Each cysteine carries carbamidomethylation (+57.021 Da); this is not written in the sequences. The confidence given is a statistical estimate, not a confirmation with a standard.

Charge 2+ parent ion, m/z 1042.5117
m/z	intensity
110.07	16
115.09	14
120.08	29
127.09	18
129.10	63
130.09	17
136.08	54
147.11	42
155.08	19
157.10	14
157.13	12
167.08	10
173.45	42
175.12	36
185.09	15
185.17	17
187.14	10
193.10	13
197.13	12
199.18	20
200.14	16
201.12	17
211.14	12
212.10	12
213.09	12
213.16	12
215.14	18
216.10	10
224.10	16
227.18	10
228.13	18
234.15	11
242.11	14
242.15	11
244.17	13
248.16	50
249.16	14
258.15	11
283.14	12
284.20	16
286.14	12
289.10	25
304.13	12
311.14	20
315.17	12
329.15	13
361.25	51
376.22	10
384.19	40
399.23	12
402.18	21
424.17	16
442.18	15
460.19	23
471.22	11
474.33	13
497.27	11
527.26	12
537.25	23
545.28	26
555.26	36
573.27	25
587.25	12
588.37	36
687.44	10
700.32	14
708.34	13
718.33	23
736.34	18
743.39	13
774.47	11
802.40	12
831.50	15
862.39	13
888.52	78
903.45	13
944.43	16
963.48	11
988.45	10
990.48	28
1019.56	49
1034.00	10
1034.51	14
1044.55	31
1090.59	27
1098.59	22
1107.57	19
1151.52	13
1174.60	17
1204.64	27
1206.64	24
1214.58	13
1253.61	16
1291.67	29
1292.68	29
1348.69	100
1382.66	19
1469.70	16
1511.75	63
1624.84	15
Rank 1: GPSSMLYGSNAMGGSVNIITK, 99%
Error: +0.5 ppm; Cleavages seen: 19 of 20; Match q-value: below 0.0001; Order not fixed by the main ion series: G1-P2
Identified fragments:
- y1, 147.11
- y2, 248.16
- y3, 361.25
- y4, 474.33
- y5, 588.37
- y6, 687.44
- y7, 774.47
- y8, 831.50
- y9, 888.52
- y10, 1019.56
- y11, 1090.59
- y12, 1204.64
- y13, 1291.67
- y14, 1348.69
- y15, 1511.75
- y16, 1624.84
- b2, 155.08
- b3, 242.11
- b4, 329.15
- b5, 460.19
- b6, 573.27
- b7, 736.34
- y1-18, 129.10
- y1-17, 130.09
- b3-18, 224.10
- b4-18, 311.14
- b5-18, 442.18
- b6-18, 555.26
- b7-18, 718.33
- b9-18, 862.39
- a2, 127.09
- a6, 545.28
- a7, 708.34
- prec-17(2+), 1034.00
- int. PS-28, 157.10
- int. PS-18, 167.08
- int. PS, 185.09
- int. IT-28, 187.14
- int. IT-18, 197.13
- int. II-28, 199.18
- int. NI-28, 200.14
- int. IT, 215.14
- int. II, 227.18
- int. NI, 228.13
- Imm-Y, 136.08
- prec-17(2+) iso1, 1034.51
- y13 iso1, 1292.68

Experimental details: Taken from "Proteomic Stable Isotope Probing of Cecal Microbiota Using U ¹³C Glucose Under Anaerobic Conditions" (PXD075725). Sample conditions: organism: mouse cecal microbiota; treatment: 100% U-13C glucose labelling; medium: deoxygenated M9 medium with 0.3 g/L sodium thioglycolate; setting: anaerobic incubation. The proteins underwent trypsin digestion. Run on Orbitrap Fusion Lumos, fragmented with HCD.